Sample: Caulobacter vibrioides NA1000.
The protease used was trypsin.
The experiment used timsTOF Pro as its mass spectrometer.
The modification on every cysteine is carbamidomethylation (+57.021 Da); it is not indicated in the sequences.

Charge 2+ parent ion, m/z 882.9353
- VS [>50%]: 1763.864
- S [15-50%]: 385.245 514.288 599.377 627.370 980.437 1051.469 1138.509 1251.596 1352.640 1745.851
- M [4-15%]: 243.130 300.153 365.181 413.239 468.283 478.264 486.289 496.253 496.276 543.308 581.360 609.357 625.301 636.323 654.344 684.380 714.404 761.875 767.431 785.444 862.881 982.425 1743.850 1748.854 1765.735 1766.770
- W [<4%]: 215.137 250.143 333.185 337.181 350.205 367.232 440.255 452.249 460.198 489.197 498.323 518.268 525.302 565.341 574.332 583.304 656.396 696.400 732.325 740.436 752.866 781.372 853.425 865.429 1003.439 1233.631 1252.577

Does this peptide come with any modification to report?
No, none to report.

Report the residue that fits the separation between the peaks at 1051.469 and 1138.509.
A gap of 87.040 fits serine (S), residue mass 87.032.

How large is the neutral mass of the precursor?
1763.856 Da, from (m/z − 1.00728) × 2.

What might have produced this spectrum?
* LEGLTLSAPEEEYWK | 0.99

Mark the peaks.
y(7)	980.437
y(9)	1138.509
b(5)	514.288
b(6)	627.370
y(10)	1251.596
a(4)	385.245
a(6)	599.377
y(11)	1352.640
y(8)	1051.469
b(4)	413.239
b(3)	300.153
a(5)	486.289
b(8)	785.444
y(4)	625.301
b(5)-H2O	496.276
b(6)-H2O	609.357
y(3)	496.253
y(13)++	761.875
b(2)	243.130
b(7)	714.404
b(8)-H2O	767.431
a(2)	215.137
y(2)	333.185
y(13)-H2O++	752.866
b(7)-H2O	696.400

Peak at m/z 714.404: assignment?
What appears at m/z 714.404 is b(7), namely the first 7 residues (LEGLTLS), charge 1+.

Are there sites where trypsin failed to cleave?
No missed sites.

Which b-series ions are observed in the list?
b2, b3, b4, b5, b6, b7 and b8.

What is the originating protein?
DNA polymerase III subunit alpha (dnaE1, B8GWS6), residues 312 to 326.